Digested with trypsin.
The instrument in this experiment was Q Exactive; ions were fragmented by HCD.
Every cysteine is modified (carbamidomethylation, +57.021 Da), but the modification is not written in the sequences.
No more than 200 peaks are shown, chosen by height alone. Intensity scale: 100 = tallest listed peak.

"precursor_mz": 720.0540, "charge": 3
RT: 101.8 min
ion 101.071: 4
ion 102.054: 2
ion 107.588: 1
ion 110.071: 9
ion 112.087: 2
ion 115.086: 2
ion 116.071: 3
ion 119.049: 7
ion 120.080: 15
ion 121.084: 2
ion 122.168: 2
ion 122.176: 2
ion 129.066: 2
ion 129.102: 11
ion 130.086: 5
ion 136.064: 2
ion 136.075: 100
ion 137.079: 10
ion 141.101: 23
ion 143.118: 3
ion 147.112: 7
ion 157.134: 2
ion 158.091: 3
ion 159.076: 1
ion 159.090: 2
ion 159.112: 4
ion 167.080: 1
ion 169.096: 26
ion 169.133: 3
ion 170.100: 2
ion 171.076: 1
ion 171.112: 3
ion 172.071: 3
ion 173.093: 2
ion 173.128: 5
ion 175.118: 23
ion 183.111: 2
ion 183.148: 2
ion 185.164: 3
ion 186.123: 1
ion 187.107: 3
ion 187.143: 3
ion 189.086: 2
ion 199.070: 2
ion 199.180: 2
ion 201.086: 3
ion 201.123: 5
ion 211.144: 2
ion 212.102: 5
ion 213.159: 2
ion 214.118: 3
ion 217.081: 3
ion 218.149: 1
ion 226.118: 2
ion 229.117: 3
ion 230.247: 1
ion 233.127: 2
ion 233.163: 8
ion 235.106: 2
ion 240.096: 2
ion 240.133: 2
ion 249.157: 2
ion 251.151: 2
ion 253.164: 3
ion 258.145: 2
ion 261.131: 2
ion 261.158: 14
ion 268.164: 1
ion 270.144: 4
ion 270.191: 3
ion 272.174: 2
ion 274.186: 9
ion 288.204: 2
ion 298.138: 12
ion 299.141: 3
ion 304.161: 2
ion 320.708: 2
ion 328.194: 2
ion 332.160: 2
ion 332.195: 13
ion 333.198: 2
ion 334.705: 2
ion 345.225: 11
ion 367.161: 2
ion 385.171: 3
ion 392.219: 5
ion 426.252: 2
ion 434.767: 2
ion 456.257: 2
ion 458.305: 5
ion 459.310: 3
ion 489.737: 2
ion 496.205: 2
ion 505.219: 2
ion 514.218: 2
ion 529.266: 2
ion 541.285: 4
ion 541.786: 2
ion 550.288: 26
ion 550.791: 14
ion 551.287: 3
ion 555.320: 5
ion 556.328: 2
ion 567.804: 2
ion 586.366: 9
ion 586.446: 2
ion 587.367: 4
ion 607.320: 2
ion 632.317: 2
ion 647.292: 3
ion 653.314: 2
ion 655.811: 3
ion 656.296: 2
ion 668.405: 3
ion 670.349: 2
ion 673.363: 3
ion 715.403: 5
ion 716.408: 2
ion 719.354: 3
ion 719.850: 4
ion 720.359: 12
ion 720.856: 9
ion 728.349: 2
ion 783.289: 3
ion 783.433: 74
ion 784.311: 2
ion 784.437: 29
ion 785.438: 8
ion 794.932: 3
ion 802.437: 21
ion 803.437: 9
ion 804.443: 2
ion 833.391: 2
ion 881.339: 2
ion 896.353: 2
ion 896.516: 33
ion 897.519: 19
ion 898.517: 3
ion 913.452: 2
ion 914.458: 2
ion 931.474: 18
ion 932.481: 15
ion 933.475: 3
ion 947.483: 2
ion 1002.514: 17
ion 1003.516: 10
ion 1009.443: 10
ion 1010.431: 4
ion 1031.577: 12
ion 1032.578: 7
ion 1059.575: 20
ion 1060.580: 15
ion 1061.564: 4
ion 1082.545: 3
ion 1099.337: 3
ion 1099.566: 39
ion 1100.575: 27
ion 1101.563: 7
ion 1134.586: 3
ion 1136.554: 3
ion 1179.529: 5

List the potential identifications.
* LRGEVLDIYPAESEQLAVR [very high]

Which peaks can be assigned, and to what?
175.118: y1
274.186: y2
345.225: y3
458.305: y4
586.366: y5
715.403: y6
802.437: y7
931.474: y8
1002.514: y9
1099.566: y10
550.288: y10²⁺
270.191: b2
456.257: b4
555.320: b5
668.405: b6
334.705: b6²⁺
783.433: b7
392.219: b7²⁺
896.516: b8
1059.575: b9
158.091: y1-NH3
328.194: y3-NH3
914.458: y8-NH3
1082.545: y10-NH3
541.285: y10-H2O²⁺
253.164: b2-NH3
670.349: b12-NH3²⁺
1031.577: a9
141.101: PA-CO internal
143.118: AV-CO internal
169.096: PA internal
171.112: AV internal
173.093: AE-CO internal
185.164: VL-CO internal
189.086: ES-CO internal
199.070: ES-H2O internal
201.086: AE internal
201.123: EV-CO internal
213.159: VL internal
217.081: ES internal
229.117: EV internal
298.138: PAE internal
332.160: YPA internal
385.171: PAES internal
101.071: Imm-Q
102.054: Imm-E
112.087: Imm-R-NH3
136.075: Imm-Y
137.079: Imm-Y M+1
170.100: PA internal M+1
299.141: PAE internal M+1
459.310: y4 M+1
541.786: y10-H2O²⁺ M+1
550.791: y10²⁺ M+1
556.328: b5 M+1
587.367: y5 M+1
716.408: y6 M+1
784.437: b7 M+1
785.438: b7 M+2
803.437: y7 M+1
804.443: y7 M+2
897.519: b8 M+1
898.517: b8 M+2
932.481: y8 M+1
1003.516: y9 M+1
1032.578: a9 M+1
1060.580: b9 M+1
1100.575: y10 M+1

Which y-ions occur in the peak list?
y1, y2, y3, y4, y5, y6, y7, y8, y9 and y10.